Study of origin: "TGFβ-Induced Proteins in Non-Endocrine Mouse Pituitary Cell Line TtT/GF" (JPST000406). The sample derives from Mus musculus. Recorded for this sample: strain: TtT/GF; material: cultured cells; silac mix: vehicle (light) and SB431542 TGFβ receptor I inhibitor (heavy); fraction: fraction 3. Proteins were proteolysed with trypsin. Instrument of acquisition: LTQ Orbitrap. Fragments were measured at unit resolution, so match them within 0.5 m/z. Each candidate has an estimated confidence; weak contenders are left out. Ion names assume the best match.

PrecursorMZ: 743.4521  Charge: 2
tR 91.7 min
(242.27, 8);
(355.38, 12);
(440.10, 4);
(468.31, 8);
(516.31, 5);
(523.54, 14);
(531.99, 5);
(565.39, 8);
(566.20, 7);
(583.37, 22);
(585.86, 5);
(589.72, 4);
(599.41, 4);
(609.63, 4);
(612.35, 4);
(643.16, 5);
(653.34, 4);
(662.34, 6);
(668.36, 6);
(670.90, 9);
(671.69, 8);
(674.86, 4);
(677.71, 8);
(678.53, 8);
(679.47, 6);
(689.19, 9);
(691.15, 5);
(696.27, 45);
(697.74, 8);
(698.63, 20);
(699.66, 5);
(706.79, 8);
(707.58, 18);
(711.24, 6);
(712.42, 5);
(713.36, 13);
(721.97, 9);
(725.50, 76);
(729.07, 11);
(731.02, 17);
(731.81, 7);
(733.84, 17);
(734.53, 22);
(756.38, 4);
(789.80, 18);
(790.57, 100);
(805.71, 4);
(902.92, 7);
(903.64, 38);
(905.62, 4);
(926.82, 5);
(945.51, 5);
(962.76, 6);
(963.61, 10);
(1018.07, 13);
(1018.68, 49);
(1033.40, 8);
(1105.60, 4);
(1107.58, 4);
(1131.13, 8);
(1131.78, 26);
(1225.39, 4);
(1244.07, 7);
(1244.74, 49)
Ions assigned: y5 = 523.54 | y8 +PGI = 790.57 | y9 +L = 903.64 | y10 +D = 1018.68 | y11 +L = 1131.78 | y12 +L = 1244.74 | b2 +IQ = 242.27 | b3 +L = 355.38 | b4 +L = 468.31 | b5 +D = 583.37 | b6 +L = 696.27 | b9 +PGI = 963.61 | b5-H2O = 565.39 | b6-H2O = 678.53 | b9-H2O = 945.51 | precursor-H2O(2+) = 734.53
Proposed sequence: IQLLDLPGIIEGAK[Label:13C(6)]
Reliability: very likely
Other candidates: n/a
PTMs: a heavy SILAC label on K14 | Molecular formula: C62[13C]6H118N16O20 | Precursor mass error: -0.9 ppm | Matched intensity: 50% | Source protein: Developmentally-regulated GTP-binding protein 1 (Drg1, P32233) | Order not fixed by the main ion series: I1-Q2, P7-I9, I10-K14